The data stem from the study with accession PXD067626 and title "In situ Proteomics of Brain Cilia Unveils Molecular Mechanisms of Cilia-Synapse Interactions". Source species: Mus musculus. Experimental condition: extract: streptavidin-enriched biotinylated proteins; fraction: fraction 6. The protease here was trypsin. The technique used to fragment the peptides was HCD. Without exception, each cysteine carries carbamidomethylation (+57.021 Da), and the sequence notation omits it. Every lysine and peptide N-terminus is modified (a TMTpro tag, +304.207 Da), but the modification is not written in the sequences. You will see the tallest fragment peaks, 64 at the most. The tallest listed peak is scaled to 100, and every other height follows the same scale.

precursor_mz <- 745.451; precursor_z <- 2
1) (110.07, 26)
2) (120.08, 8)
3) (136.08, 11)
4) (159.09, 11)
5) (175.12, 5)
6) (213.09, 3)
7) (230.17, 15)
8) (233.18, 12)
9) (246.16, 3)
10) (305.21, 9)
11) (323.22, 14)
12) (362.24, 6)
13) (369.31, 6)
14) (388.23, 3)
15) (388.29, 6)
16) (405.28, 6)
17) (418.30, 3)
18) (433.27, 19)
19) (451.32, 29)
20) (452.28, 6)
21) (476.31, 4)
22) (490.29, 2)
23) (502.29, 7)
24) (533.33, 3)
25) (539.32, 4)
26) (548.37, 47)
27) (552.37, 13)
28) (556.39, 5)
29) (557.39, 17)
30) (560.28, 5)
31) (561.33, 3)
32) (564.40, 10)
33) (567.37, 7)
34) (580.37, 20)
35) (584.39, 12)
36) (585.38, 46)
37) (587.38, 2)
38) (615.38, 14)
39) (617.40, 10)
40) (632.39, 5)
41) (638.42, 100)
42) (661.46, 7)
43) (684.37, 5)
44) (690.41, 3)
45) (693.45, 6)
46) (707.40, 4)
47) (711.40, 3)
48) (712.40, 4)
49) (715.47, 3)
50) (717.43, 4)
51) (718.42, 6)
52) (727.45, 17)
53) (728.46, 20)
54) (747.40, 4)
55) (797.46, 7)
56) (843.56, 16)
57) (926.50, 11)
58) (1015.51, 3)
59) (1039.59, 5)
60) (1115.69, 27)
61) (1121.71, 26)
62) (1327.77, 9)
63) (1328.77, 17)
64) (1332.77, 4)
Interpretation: FTMIEIK (0.90)
PTMs: only the fixed ones
Chemical formula: C57[13C]14H118N10[15N]4O17S
Calculated mass: 1488.8871 Da
Explained intensity: 13%
Backbone bonds with an ion: 5 of 6
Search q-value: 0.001
Species: Mus musculus
Order not fixed by the main ion series: T2-M3
What each peak is: 451.32 is y(1), 926.50 is b(5), 564.40 is y(2), 305.21 is tag ion, 120.08 is imm F, 797.46 is b(4), 693.45 is y(3), 452.28 is b(1), 684.37 is b(3), 1039.59 is b(6)